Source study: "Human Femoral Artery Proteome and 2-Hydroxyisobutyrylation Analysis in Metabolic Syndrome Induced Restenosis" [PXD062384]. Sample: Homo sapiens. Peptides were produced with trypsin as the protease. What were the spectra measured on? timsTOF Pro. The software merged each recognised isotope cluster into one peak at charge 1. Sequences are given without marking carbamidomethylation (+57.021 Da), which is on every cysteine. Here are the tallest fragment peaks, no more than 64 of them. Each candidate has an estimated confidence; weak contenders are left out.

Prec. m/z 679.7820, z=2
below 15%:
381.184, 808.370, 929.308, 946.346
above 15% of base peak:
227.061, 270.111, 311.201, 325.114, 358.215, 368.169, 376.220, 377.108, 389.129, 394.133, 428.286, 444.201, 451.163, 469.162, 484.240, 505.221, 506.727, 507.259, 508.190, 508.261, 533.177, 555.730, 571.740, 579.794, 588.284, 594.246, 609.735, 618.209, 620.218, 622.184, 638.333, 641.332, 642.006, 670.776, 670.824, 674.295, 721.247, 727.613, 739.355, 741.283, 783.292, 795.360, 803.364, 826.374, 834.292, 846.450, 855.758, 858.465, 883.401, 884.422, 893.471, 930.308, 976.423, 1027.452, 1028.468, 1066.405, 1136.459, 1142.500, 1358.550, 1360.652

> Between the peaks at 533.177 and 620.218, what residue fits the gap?
Observed 87.041, residue mass 87.032, matched to serine (S).

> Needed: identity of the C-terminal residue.
Residue: lysine (K).

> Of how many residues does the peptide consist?
A total of 13 residues.

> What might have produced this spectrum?
SEN[Deamidated]GSGSTMMQTK
Reliability: very high

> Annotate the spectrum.
y3-18 = 358.215, y3 = 376.220, b4 = 389.129, y10-18^2 = 505.221, y4 = 507.259, b6 = 533.177, y11^2 = 571.740, b7 = 620.218, prec-18^2 = 670.776, y6 = 739.355, y7-18 = 808.370, y7 = 826.374, b9-18 = 834.292, y8 = 883.401, y10 = 1027.452, y11 = 1142.500, prec = 1358.550

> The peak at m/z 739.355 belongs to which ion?
The identity of the m/z 739.355 peak is y6: the last 6 residues (TMMQTK), charge 1+.

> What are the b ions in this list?
b4, b6 and b7.